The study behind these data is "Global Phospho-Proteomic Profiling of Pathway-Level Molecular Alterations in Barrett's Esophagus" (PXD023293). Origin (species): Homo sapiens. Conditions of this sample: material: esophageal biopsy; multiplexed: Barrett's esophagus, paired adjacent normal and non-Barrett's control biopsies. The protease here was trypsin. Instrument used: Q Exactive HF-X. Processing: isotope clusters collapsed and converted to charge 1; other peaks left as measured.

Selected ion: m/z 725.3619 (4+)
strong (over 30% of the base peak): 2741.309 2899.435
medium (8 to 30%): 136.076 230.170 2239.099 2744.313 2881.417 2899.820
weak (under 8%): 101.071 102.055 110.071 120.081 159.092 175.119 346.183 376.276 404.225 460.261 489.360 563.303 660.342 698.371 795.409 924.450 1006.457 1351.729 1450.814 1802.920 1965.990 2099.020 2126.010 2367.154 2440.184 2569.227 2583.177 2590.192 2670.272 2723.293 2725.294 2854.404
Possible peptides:
1. (+229.16)-TEAESWYQTK(+229.16)YEELQQTAGR and a sodium ion in place of a proton (+21.982 Da), position not fixed by the fragments 90%
Source protein: Keratin, type II cytoskeletal 5 (KRT5, P13647) | Observed mass: 2897.418 Da
Marked peaks:
- 175.119: y1
- 404.225: y4
- 924.450: y8
- 1802.920: y13
- 1965.990: y14
- 460.261: b2
- 660.342: b4
- 2126.010: b13
- 2239.099: b14
- 2367.154: b15
- 101.071: imm. Q
- 102.055: imm. E
- 136.076: imm. Y
- 159.092: imm. W
- 230.170: intact tag